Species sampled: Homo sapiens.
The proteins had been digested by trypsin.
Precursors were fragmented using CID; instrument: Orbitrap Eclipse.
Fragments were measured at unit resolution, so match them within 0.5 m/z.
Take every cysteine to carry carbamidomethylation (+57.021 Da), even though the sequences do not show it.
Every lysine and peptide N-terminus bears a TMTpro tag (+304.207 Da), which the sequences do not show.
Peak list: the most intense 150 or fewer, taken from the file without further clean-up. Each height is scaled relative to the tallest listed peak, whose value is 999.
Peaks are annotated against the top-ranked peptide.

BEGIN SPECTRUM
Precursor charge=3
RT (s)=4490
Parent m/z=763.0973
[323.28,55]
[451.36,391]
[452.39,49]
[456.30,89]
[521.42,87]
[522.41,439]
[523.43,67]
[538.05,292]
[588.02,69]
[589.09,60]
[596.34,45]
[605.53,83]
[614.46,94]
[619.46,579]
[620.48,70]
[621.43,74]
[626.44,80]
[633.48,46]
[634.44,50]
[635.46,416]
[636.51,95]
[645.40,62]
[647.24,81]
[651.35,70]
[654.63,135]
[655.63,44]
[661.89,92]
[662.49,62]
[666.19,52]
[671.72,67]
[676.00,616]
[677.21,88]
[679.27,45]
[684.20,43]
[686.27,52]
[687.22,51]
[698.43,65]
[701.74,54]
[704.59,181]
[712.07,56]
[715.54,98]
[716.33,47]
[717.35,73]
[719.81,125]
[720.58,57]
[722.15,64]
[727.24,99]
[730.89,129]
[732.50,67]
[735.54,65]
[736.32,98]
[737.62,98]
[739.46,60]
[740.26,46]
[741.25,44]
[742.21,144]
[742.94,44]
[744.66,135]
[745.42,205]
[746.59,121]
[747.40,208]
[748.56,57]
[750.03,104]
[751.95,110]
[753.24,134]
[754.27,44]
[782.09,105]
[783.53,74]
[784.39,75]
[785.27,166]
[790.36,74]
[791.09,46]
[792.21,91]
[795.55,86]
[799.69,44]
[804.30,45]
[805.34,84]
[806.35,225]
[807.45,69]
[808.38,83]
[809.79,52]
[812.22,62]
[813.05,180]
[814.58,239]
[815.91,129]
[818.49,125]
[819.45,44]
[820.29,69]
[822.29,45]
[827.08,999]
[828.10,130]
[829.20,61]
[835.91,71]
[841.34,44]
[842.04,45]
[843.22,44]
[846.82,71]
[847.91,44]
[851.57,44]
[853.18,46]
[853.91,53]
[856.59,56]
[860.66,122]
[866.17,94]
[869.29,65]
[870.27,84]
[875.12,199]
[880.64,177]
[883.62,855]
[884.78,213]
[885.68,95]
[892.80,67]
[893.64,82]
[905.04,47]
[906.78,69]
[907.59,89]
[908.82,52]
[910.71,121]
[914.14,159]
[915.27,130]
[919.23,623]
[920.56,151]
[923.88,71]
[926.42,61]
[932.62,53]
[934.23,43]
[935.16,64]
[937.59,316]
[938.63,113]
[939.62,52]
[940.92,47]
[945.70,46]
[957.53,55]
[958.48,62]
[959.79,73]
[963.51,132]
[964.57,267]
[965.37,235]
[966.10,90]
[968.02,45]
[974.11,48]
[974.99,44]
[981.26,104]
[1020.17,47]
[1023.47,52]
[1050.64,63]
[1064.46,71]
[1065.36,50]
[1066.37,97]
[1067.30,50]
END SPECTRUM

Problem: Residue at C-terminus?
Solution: K, lysine.

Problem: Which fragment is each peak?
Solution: 451.36 y1 +K; 522.41 y2 +A; 635.46 y3 +L; 880.64 y5 +NM; 937.59 y6 +G; 1050.64 y7 +L; 645.40 b3 +INI; 456.30 b5^2 +HE; 538.05 b6^2 +Y; 619.46 b7^2 +Y; 676.00 b8^2 +L; 704.59 b9^2 +G; 827.08 b11^2 +NM; 883.62 b12^2 +L; 919.23 b13^2 +A; 920.56 y6-NH3; 452.39 y1 iso1; 523.43 y2 iso1; 636.51 y3 iso1; 938.63 y6 iso1

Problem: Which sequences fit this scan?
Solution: INIHEYYLGNMLAK
Conf.: 0.99